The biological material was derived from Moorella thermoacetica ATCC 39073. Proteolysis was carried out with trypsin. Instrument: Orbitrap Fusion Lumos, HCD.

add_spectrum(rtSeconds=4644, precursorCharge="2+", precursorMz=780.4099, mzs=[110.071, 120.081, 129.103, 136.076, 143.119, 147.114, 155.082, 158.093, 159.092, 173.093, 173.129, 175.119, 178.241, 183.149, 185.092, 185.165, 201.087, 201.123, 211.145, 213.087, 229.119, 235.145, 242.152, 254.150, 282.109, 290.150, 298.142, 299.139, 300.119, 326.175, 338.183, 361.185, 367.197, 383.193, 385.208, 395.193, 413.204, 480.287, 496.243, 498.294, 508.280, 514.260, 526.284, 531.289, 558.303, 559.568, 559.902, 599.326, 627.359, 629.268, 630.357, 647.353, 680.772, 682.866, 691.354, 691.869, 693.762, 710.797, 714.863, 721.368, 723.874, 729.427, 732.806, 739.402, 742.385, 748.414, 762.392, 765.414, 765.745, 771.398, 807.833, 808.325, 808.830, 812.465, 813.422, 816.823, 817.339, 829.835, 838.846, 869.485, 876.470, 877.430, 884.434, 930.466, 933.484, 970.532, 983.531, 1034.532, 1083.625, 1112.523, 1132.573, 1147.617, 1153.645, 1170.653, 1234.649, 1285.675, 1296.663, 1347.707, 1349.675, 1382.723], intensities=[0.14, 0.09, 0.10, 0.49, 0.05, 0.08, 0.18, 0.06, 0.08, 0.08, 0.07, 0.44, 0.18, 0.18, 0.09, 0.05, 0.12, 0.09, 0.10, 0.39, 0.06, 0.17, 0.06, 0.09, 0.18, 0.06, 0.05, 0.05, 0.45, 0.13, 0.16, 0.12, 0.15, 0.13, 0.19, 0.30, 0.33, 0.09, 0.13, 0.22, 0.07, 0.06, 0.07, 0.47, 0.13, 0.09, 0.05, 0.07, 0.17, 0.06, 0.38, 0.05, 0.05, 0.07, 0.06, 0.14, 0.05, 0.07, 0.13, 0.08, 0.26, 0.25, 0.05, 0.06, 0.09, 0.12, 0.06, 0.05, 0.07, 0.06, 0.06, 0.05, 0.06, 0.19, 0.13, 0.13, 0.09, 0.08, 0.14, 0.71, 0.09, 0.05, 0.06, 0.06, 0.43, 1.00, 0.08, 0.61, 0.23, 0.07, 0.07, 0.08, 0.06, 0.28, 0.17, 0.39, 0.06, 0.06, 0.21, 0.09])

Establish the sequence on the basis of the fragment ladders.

With a charge of 2+, the precursor at m/z 780.4099 amounts to 1558.805 Da as a neutral molecule.

y fragments, read from the C-terminus, starting with one water and one proton (19.018):
y1 175.119: +156.101 = R
y2 290.150: +115.031 = D
y3 361.185: +71.035 = A
y5 531.289: +170.104 = possibly A + V, or G + L/I (order not shown)
y6 630.357: +99.068 = V
y7 729.427: +99.070 = V
y8 876.470: +147.043 = M(+15.99)
y9 933.484: +57.014 = G
y10 1034.532: +101.048 = T
y11 1147.617: +113.085 = L/I
y12 1234.649: +87.032 = S
y13 1349.675: +115.026 = D
What is left from the last y ion to MH+: 210.14 = possibly L/I + P (order not shown)

b series, reading in from the N-terminus, initial value a proton (1.007):
b2 211.145: +210.138 = possibly L/I + P (order not shown)
b3 326.175: +115.030 = D
b4 413.204: +87.029 = S
b5 526.284: +113.080 = L/I
b 930.466: +404.182 = an unassigned stretch

Together the steps give <gap 210.138>DSLTGM(+15.99)VV<gap 170.104>ADR, with each open stretch written as its mass. L stands for leucine or isoleucine, which have the same mass.

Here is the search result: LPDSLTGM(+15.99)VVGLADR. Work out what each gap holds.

Gap 210.138 -> LP (210.137)
Gap 170.104 -> GL (170.106)
Its calculated mass is 1558.802 Da, and the precursor gives 1558.805.

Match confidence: very strong
Fragment assignments: 158.093 [y1-NH3], 175.119 [y1], 183.149 [a2], 211.145 [b2], 242.152 [internal GLA], 282.109 [internal PDS-H2O], 290.150 [y2], 300.119 [internal PDS], 326.175 [b3], 361.185 [y3], 385.208 [a4], 395.193 [b4-H2O], 413.204 [b4], 498.294 [a5], 508.280 [b5-H2O], 514.260 [y5-NH3], 526.284 [b5], 531.289 [y5], 630.357 [y6], 691.869 [y14-CH4SO(2+)], 714.863 [y14-H2O(2+)], 723.874 [y14(2+)], 729.427 [y7], 748.414 [precursor-CH4SO(2+)], 771.398 [precursor-H2O(2+)], 812.465 [y8-CH4SO], 869.485 [y9-CH4SO], 876.470 [y8], 930.466 [b9], 933.484 [y9], 970.532 [y10-CH4SO], 1034.532 [y10], 1083.625 [y11-CH4SO], 1147.617 [y11], 1170.653 [y12-CH4SO], 1234.649 [y12], 1285.675 [y13-CH4SO], 1349.675 [y13], 1382.723 [y14-CH4SO]